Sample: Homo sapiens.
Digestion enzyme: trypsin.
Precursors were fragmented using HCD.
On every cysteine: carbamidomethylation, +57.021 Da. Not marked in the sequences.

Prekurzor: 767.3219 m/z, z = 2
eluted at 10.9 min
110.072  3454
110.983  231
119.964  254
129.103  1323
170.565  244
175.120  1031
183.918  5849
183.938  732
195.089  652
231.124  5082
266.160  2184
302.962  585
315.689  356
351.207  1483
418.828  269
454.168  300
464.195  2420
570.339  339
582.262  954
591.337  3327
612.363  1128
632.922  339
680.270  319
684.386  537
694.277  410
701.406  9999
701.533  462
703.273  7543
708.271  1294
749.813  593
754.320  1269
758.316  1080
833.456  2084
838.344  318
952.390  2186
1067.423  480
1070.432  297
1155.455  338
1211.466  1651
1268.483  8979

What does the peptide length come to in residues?
14 residues.

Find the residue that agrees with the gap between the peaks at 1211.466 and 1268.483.
The step is 57.017; glycine (G) has residue mass 57.021 and matches it.

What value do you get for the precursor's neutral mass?
From (m/z − 1.00728) × 2 we get 1532.629 Da.

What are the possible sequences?
KHGGSDNASTDCER (very strong, 99%)

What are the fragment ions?
Imm-H (110.072) | y(1) (175.120) | internal HG (195.089) | b(2) (266.160) | y(3) (464.195) | b(6) (582.262) | y(5) (680.270) | y(13)-H2O²⁺ (694.277) | y(13)²⁺ (703.273) | precursor-H2O²⁺ (758.316) | y(7) (838.344) | y(8) (952.390) | y(9) (1067.423) | b(11) (1070.432) | y(11) (1211.466) | y(12) (1268.483)

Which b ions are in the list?
b2, b6 and b11.

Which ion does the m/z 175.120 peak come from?
At m/z 175.120: y(1), corresponding to the last residue (R), charge 1+.

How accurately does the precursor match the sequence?
The calculated m/z is 767.3210, so the error is +1.2 ppm.